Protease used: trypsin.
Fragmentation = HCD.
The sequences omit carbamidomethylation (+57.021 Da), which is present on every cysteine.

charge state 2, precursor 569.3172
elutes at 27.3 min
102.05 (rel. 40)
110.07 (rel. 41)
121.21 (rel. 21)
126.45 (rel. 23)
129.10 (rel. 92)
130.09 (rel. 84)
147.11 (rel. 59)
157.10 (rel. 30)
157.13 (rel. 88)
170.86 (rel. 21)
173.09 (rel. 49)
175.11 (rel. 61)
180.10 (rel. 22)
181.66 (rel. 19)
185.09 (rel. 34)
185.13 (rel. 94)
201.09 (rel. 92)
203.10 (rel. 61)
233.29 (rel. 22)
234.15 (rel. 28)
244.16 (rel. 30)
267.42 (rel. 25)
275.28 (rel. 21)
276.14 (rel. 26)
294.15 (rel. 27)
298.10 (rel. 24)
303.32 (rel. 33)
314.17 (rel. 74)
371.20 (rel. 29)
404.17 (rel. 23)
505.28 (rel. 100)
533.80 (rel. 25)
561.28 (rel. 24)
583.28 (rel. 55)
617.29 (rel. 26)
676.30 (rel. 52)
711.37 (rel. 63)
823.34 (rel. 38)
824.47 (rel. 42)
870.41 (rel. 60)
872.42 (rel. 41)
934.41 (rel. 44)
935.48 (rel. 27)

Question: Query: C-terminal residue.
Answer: The residue is lysine (K).

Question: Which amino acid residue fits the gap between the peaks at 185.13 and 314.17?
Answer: Gap of 129.04 observed, consistent with residue mass 129.04 for glutamate (E).

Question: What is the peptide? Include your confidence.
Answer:
1. ALEIKPDHSK [99%]

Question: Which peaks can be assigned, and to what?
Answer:
b2: 185.13
y1-H2O: 129.10
a2: 157.13
y1-NH3: 130.09
b3: 314.17
y6: 711.37
y1: 147.11
y5: 583.28
y7: 824.47
imm H: 110.07
imm E: 102.05
y3: 371.20
y2: 234.15
y8-H2O: 935.48
y9^2: 533.80

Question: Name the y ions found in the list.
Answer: y1, y2, y3, y5, y6, y7 and y9.